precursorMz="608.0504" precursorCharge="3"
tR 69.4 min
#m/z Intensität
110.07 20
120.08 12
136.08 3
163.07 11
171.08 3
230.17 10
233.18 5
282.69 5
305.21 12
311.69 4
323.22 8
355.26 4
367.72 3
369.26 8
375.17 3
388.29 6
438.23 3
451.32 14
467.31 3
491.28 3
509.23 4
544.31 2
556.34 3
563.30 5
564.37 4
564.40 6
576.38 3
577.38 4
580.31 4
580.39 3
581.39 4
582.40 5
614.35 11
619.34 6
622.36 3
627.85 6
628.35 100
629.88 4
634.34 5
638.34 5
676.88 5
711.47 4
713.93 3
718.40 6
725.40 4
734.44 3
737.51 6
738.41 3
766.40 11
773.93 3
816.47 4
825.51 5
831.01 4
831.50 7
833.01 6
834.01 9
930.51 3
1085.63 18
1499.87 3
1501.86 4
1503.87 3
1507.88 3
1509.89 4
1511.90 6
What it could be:
1. [TMTpro]-K[TMTpro]PYNFLK[TMTpro] - 98%
Theoretical neutral mass: 1821.1334 Da; Bond coverage: 5 of 6; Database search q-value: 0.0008; Protein: Complement component C8 alpha chain (C8A, P07357); Precursor neutral mass: 1821.129 Da
Marked peaks:
- 120.08: immonium F
- 136.08: immonium Y
- 305.21: cleaved tag
- 369.26: b1 2+
- 451.32: y1
- 556.34: b4 2+
- 564.40: y2
- 629.88: b5 2+
- 711.47: y3
- 737.51: b1
- 825.51: y4
- 1085.63: y6

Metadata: Sample: Homo sapiens. Enzyme: trypsin. Run on Orbitrap Exploris 480, fragmented with HCD.